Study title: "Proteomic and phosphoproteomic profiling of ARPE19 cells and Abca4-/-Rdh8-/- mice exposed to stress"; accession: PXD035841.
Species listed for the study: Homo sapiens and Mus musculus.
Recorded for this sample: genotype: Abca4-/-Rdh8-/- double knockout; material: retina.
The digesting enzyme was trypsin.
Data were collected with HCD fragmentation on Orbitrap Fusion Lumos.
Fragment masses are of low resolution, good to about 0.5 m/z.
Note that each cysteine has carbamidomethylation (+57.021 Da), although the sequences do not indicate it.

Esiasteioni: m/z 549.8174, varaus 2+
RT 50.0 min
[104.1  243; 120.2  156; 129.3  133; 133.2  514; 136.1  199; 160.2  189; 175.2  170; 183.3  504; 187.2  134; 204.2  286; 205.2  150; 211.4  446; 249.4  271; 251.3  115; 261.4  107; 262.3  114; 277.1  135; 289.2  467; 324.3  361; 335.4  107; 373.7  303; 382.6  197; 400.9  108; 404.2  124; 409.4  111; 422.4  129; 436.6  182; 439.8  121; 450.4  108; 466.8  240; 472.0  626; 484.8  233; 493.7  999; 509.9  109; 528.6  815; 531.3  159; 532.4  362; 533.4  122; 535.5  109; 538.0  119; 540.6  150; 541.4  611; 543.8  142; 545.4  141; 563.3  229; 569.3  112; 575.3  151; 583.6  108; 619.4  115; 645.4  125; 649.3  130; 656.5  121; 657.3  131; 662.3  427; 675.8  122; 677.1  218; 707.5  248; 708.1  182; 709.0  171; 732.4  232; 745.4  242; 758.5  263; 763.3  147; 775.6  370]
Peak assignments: {"y1 +R": 175.2, "y2 +N": 289.2, "y3 +D": 404.2, "y4 +K[Carbamyl]": 575.3, "y5 +S": 662.3, "y6 +L": 775.6, "y8^2+ +PL": 493.7, "b2 +LP": 211.4, "b3 +L": 324.3, "y6-NH3": 758.5, "a2": 183.3}
Best hit: LPLLSK[Carbamyl]DNR (0.90)
Modified residues: carbamylation on K6
Mass error: +0.9 ppm
Intensity explained: 29%
Cleavages seen: 8 of 8
Organism: Mus musculus